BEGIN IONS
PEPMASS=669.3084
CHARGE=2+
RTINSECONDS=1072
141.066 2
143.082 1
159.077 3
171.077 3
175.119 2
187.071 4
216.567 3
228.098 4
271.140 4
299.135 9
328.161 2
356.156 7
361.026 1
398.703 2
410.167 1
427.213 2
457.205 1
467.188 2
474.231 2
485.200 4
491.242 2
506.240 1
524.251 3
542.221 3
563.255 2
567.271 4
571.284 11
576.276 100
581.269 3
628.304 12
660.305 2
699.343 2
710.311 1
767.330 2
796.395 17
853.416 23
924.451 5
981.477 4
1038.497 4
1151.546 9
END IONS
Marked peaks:
ion	m/z
y1 +R	175.12
y4 +P[+15.9949]GE	474.23
y5 +P	571.28
y6 +G	628.30
y7 +A	699.34
y8 +P	796.40
y8^2	398.70
y9 +G	853.42
y9^2	427.21
y10 +A	924.45
y11 +G	981.48
y11^2	491.24
y12 +G	1038.50
y13 +P[+15.9949]	1151.55
y13^2	576.28
b2 +GE	187.07
b6	485.20
b7 +G	542.22
b9 +PA	710.31
b10 +G	767.33
y4-17	457.21
y13-18^2	567.27
b6-18	467.19
a2	159.08
p-18^2	660.31
int(P[+15.9949]G-28)	143.08
int(P[+15.9949]G)	171.08
int(P[+15.9949]GG)	228.10
int(P[+15.9949]GGA)	299.14
int(P[+15.9949]GGAG)	356.16
Rank 1: GEP[+15.9949]GGAGPAGPP[+15.9949]GER
How sure: 0.75
Precursor neutral mass: 1336.602 Da

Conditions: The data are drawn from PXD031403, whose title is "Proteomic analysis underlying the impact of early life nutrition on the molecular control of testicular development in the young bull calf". The material is from Bos taurus. Peptides were produced with trypsin as the protease. Instrument used: Q Exactive. Fragmentation used: HCD.